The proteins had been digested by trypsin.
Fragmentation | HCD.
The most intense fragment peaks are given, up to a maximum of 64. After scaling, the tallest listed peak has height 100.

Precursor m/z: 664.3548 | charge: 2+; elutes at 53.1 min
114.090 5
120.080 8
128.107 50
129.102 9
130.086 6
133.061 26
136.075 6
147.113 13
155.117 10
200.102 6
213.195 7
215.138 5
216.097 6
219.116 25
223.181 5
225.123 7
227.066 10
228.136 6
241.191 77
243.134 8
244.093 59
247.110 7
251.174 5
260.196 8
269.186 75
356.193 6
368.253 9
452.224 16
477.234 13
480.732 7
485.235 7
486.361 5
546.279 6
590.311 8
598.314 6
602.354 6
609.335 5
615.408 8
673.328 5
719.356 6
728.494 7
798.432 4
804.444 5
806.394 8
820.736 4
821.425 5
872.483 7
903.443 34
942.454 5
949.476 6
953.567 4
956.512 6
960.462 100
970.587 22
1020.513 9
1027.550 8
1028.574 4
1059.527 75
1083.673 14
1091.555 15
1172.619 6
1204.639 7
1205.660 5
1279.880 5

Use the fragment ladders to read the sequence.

The precursor has m/z 664.3548 and charge 2+, which gives a neutral mass of 1326.695 Da.

y series (read from the C-terminus; start 19.018, water plus a proton):
y1 147.113: +128.095 = K
y(n) 477.234: +330.121 = an unresolved gap
y(n) 590.311: +113.077 = L/I
y(n) 719.356: +129.045 = E
y(n) 806.394: +87.038 = S
y(n) 903.443: +97.049 = P
y(n) 960.462: +57.019 = G
y(n) 1059.527: +99.065 = V
y(n) 1172.619: +113.092 = L/I
MH+ - last y ion: 155.08 = L/I with the terminal +42.01

Take a proton (1.007) as the start and read the b series from the N-terminus:
b(n) 269.186: +268.179 = an unresolved gap
b(n) 368.253: +99.067 = V

Reading, N- to C-terminus: (ac)-LLVGPSEL<gap 330.121>K (unresolved stretches are given as masses). Each L may be isoleucine.

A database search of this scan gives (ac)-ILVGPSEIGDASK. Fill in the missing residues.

The gap of 330.121 is GDAS, calculated 330.118.
Total: 1326.703 Da calculated, 1326.695 Da from the precursor.

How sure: 99%
Fragment annotation: y1+ 147.113; y5+ 477.234; y6+ 590.311; y7+ 719.356; y8+ 806.394; y9+ 903.443; y9++ 452.224; y10+ 960.462; y10++ 480.732; y11+ 1059.527; y12+ 1172.619; b2+ 269.186; b3+ 368.253; y1-H2O+ 129.102; y1-NH3+ 130.086; y10-H2O+ 942.454; b2-H2O+ 251.174; a1+ 128.107; a2+ 241.191; internal EI-CO 215.138; internal EI-H2O 225.123; internal EI 243.134; internal GDA 244.093